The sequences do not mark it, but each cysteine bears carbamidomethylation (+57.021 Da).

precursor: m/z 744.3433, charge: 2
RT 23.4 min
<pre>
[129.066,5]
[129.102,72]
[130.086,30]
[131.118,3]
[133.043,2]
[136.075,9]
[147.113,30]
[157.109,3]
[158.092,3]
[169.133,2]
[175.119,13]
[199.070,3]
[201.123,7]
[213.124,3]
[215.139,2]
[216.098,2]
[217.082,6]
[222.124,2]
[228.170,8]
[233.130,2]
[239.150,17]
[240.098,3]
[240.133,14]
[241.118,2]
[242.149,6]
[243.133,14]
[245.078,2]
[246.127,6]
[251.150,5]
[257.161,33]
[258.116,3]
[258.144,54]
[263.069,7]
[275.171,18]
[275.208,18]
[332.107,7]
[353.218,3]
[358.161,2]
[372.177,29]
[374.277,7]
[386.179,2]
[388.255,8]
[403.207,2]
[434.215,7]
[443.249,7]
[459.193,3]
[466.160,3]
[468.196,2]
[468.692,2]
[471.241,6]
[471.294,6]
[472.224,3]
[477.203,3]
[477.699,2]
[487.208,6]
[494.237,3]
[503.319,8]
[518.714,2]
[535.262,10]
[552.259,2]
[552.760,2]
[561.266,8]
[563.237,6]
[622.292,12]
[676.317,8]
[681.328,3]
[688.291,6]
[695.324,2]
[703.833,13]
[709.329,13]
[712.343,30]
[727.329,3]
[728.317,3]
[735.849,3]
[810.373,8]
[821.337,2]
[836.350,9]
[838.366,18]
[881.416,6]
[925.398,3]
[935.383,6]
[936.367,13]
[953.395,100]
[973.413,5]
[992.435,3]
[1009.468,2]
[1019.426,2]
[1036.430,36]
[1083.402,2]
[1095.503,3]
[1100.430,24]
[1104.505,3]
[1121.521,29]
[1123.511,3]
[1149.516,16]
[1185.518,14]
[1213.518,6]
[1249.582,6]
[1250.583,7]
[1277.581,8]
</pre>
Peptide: RYNTSSEDM(+15.99)IQK - 99%
Molecular formula: C60H98N18O24S
Calculated monoisotopic mass: 1486.6722 Da
Error: -0.1 ppm
Protein: ribose-phosphate diphosphokinase (prs, Q73J53)
Protein positions: 46-57
Organism: Treponema denticola
Measured neutral mass: 1486.672 Da
Order taken from the database: R1-N3
Interpreted peaks:
y1-H2O	129.102
y1-NH3	130.086
Y immonium	136.075
y1	147.113
y2-H2O	257.161
y2-NH3	258.144
y2	275.171
internal-SED	332.107
y3	388.255
b3	434.215
b8-H2O++	468.196
b8-NH3++	468.692
y4-CH4SO	471.294
b8++	477.203
b4	535.262
b5	622.292
a6	681.328
b6	709.329
parent-CH4SO++	712.343
a7	810.373
b7-NH3	821.337
b7	838.366
a8	925.398
b8-H2O	935.383
b8-NH3	936.367
b8	953.395
b9-CH4SO	1036.430
b9-NH3	1083.402
b9	1100.430
b10-CH4SO	1149.516
a10	1185.518
b10	1213.518
b11-CH4SO	1277.581

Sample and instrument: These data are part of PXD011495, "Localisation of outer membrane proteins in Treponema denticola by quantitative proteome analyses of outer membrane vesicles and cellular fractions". Species sampled: Treponema denticola ATCC 35405. Sample details: strain: ATCC 35405. Proteins were digested with trypsin. Spectra were acquired by HCD fragmentation; the instrument was Q Exactive.